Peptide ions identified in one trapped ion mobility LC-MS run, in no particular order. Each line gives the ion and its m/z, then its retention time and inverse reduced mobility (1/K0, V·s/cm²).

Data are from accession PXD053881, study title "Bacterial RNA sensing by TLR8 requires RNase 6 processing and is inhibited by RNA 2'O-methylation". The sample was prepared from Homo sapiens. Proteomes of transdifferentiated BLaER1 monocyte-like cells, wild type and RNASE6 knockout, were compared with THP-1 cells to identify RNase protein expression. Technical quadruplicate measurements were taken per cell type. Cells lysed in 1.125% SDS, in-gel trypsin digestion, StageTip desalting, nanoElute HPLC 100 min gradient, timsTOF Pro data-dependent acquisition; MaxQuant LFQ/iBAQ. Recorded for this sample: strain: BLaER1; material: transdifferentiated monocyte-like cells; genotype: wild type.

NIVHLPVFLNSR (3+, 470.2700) RT 67.9 min; 1/K0 = 0.754
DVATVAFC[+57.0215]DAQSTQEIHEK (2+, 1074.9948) RT 53.5 min; 1/K0 = 1.316
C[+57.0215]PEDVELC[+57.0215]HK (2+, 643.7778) RT 13.1 min; 1/K0 = 0.937
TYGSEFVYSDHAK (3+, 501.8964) RT 29.4 min; 1/K0 = 0.812
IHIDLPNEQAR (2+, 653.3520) RT 38.9 min; 1/K0 = 0.940
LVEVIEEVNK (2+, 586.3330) RT 46.5 min; 1/K0 = 0.895
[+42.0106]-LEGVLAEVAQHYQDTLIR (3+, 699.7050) RT 88.7 min; 1/K0 = 0.937
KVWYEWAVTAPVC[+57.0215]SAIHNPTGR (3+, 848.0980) RT 72.0 min; 1/K0 = 1.093
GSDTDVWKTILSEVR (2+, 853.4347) RT 69.8 min; 1/K0 = 1.171
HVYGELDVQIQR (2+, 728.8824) RT 41.8 min; 1/K0 = 0.994
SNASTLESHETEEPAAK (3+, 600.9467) RT 12.1 min; 1/K0 = 0.844
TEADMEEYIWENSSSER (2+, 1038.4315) RT 67.8 min; 1/K0 = 1.135
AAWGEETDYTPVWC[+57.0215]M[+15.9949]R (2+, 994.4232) RT 69.4 min; 1/K0 = 1.119
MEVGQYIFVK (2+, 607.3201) RT 66.7 min; 1/K0 = 0.931
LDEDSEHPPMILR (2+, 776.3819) RT 42.9 min; 1/K0 = 1.027
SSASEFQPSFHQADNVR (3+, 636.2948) RT 35.4 min; 1/K0 = 0.840
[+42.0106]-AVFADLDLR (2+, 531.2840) RT 88.2 min; 1/K0 = 0.868
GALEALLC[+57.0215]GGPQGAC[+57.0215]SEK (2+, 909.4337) RT 67.9 min; 1/K0 = 1.109
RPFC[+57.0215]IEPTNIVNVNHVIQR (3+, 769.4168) RT 65.5 min; 1/K0 = 1.022
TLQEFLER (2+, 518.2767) RT 51.5 min; 1/K0 = 0.853
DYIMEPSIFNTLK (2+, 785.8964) RT 84.4 min; 1/K0 = 1.042
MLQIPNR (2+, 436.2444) RT 31.1 min; 1/K0 = 0.773
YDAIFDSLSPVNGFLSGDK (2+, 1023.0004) RT 88.7 min; 1/K0 = 1.191
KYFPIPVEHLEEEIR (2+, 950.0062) RT 68.4 min; 1/K0 = 1.165
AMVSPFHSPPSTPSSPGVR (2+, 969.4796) RT 44.0 min; 1/K0 = 1.115
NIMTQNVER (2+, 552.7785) RT 20.0 min; 1/K0 = 0.857
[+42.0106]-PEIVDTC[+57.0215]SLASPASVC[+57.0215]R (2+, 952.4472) RT 64.2 min; 1/K0 = 1.118
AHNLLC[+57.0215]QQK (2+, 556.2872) RT 7.9 min; 1/K0 = 0.887
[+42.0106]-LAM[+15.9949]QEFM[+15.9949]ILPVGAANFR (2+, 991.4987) RT 86.1 min; 1/K0 = 1.161
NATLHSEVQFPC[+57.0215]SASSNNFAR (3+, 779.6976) RT 49.5 min; 1/K0 = 0.909
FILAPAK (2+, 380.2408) RT 34.2 min; 1/K0 = 0.749
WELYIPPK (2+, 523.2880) RT 64.7 min; 1/K0 = 0.844
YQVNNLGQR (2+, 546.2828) RT 17.8 min; 1/K0 = 0.859
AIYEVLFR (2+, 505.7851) RT 70.6 min; 1/K0 = 0.843
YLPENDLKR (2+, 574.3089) RT 16.6 min; 1/K0 = 0.886